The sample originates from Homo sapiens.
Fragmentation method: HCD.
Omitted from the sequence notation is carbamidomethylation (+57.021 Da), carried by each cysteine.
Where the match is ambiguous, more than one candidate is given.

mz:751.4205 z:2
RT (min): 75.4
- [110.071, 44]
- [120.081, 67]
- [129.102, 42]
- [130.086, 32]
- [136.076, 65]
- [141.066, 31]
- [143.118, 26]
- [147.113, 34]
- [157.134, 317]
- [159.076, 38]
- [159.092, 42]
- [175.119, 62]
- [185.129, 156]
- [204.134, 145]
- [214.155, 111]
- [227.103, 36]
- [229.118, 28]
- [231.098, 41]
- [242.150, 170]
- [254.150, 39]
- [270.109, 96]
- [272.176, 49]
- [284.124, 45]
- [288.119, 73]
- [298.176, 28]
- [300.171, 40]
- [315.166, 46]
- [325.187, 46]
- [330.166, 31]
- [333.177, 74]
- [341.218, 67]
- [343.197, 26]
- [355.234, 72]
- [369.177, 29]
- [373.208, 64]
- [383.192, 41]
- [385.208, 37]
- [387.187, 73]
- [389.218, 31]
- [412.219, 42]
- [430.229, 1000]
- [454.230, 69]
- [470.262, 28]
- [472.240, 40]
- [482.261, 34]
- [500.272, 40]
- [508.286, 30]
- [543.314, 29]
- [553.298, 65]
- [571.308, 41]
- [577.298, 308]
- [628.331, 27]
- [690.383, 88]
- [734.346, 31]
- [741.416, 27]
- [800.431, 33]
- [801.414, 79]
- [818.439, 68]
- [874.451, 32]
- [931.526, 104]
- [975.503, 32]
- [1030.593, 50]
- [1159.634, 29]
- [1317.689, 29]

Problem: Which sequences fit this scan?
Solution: ALGTEVIQLFPEKG
Confidence in the match: near certain

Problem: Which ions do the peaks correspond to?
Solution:
430.229	y4
157.134	a2
577.298	y5
242.150	b3
185.129	b2
204.134	y2
214.155	a3
931.526	y8
270.109	int(GTE-H2O)
690.383	y6
801.414	y7-NH3
333.177	y3
288.119	int(GTE)
387.187	int(GTEV)
355.234	int(IQL)
454.230	b5-H2O
818.439	y7
120.081	immonium F
341.218	int(VIQ)
553.298	b6-H2O
1030.593	y9
315.166	y3-H2O
325.187	b4-H2O
412.219	y4-H2O
571.308	b6
231.098	int(TE)
472.240	b5
159.076	int(GT)
227.103	int(PE)
800.431	y7-H2O
330.166	int(TEV)
141.066	int(GT-H2O)
389.218	int(QLF)
543.314	a6
1159.634	y10
229.118	int(EV)
470.262	int(EVIQ)
343.197	b4

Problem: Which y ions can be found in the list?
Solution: y2, y3, y4, y5, y6, y7, y8, y9 and y10.

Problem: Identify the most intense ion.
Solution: m/z 430.229 is identified as y4, representing the last 4 residues (PEKG), charge 1+.

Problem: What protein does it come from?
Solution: Apoptosis-inducing factor 1, mitochondrial (AIFM1, O95831), residues 325 to 338.

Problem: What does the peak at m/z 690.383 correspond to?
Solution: Peak m/z 690.383 -> y6: the last 6 residues (LFPEKG), charge 1+.